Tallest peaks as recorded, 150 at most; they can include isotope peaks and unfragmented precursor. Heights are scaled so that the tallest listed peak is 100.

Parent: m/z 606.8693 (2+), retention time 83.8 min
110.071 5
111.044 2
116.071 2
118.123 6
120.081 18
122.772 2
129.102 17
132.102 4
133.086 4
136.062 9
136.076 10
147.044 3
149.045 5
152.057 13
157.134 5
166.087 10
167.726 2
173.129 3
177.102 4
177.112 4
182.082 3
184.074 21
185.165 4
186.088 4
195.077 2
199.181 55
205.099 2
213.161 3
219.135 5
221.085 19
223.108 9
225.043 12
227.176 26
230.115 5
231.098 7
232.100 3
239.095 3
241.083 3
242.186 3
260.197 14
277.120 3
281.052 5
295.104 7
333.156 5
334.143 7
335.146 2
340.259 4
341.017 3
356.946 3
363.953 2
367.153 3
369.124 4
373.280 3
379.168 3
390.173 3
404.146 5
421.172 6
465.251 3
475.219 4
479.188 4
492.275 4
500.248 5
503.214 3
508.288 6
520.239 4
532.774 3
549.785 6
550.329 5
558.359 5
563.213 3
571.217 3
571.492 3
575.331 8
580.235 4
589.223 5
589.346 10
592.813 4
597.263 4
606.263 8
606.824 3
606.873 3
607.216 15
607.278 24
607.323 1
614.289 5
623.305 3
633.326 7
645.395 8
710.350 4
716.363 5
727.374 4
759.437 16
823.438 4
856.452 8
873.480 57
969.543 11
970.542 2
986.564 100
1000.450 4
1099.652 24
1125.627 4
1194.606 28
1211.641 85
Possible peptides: {"ILLNNSGQIKL": "firm"}
Mass error: +0.2 ppm; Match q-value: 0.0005; From protein: Cyclin-dependent kinase 12 (CDK12, Q9NYV4); Residues: 865-875; Precursor neutral mass: 1211.724 Da; Order taken from the database: G7-Q8
Fragment ions: 986.56 y9, 873.48 y8, 199.18 a2, 227.18 b2, 1099.65 y10, 759.44 y7, 260.20 y2, 969.54 y9-NH3, 856.45 y8-NH3, 645.40 y6, 550.33 y10 2+, 558.36 y5, 132.10 y1, 340.26 b3, 823.44 b8-NH3, 242.19 y2-H2O, 373.28 y3, 606.87 parent 2+, 970.54 y9-NH3 isotope

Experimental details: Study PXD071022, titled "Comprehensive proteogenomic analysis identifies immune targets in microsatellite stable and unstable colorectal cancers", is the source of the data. The material is from Homo sapiens. Experimental condition: material: primary tumor tissue (rectum); clinical group: rectum adenocarcinoma; extract: HLA class I peptides (W6/32 immunoprecipitation). Take into account that no protease digestion was applied to these peptides. Spectrometer: Orbitrap Ascend.